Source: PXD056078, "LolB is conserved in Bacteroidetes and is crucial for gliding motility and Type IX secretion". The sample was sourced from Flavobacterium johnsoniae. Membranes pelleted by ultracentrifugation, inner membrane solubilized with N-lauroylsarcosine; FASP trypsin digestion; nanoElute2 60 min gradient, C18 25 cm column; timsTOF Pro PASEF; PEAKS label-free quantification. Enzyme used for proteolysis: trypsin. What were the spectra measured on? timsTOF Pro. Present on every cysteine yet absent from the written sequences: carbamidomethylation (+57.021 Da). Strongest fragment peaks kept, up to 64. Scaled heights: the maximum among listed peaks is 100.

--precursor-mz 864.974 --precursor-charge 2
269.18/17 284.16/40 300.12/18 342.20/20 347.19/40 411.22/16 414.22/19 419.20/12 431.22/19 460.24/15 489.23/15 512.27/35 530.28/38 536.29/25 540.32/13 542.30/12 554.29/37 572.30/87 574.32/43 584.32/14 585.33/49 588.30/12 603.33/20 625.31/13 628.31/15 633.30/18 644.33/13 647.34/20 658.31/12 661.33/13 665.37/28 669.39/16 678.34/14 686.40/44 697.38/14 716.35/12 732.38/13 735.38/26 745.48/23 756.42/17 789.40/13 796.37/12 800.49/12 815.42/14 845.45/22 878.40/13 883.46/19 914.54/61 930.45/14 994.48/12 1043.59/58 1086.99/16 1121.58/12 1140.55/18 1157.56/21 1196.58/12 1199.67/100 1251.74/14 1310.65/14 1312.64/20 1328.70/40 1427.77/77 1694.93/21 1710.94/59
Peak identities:
m/z 347.19: y3 +Q[+0.9840]AK
m/z 574.32: y5 +NL
m/z 800.49: y7 +IL
m/z 914.54: y8 +N
m/z 1043.59: y9 +E
m/z 1199.67: y11 +GV
m/z 1328.70: y12 +E
m/z 1427.77: y13 +V
m/z 530.28: b5
m/z 815.42: b8 +GVE
m/z 284.16: b3-H2O
m/z 512.27: b5-H2O
m/z 342.20: internal-LVE
Peptide: TSLVEGVENILNLQ[+0.9840]AK
Certainty: 0.80
Runners-up: TSLVEGVENILN[+0.9840]LQAK (confidence 0.15)
Organism: Flavobacterium johnsoniae | Neutral mass: 1727.933 Da